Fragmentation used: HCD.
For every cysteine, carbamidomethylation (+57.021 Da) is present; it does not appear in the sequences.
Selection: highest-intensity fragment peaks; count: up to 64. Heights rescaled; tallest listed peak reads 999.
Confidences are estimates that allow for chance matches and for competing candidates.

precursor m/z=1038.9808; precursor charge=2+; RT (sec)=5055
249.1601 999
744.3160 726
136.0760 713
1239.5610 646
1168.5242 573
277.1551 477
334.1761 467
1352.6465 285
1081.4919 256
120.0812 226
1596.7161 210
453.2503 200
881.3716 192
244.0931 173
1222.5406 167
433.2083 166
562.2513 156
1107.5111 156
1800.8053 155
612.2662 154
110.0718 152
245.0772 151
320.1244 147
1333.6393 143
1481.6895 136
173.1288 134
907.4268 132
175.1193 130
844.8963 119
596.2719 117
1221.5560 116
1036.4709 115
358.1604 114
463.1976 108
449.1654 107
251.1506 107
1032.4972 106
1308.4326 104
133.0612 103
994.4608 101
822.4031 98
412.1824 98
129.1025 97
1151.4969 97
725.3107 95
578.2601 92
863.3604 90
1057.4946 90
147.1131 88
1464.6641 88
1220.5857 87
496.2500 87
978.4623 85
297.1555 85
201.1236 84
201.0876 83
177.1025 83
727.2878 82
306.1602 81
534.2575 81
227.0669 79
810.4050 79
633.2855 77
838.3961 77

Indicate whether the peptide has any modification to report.
No modifications to list.

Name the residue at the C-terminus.
That is asparagine (N).

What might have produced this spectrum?
YLGFDELASSLHPAQDAEN
Reliability: 99%
Not ruled out: none

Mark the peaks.
immonium H = 110.07, immonium F = 120.08, y1 = 133.06, immonium Y = 136.08, int SL-CO = 173.13, int AE = 201.09, int SL = 201.12, y2-H2O = 244.09, y2-NH3 = 245.08, a2 = 249.16, int LH = 251.15, b2 = 277.16, int PAQ = 297.16, int GFD = 320.12, b3 = 334.18, int DEL = 358.16, int PAQD = 412.18, int LGFD = 433.21, int GFDE = 449.17, b5-H2O = 578.26, b5 = 596.27, int PAQDAE = 612.27, b6 = 725.31, y7-NH3 = 727.29, y7 = 744.32, a7 = 810.41, b7 = 838.40, y8-H2O = 863.36, y8 = 881.37, b9-H2O = 978.46, y9 = 994.46, y10 = 1081.49, y11-NH3 = 1151.50, y11 = 1168.52, y12-H2O = 1221.56, y12-NH3 = 1222.54, y12 = 1239.56, b12 = 1333.64, y13 = 1352.65, y14-NH3 = 1464.66, y14 = 1481.69, y15 = 1596.72, y17 = 1800.81

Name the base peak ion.
The ion at m/z 249.1601 is a2, corresponding to the first 2 residues (YL), charge 1+, minus CO.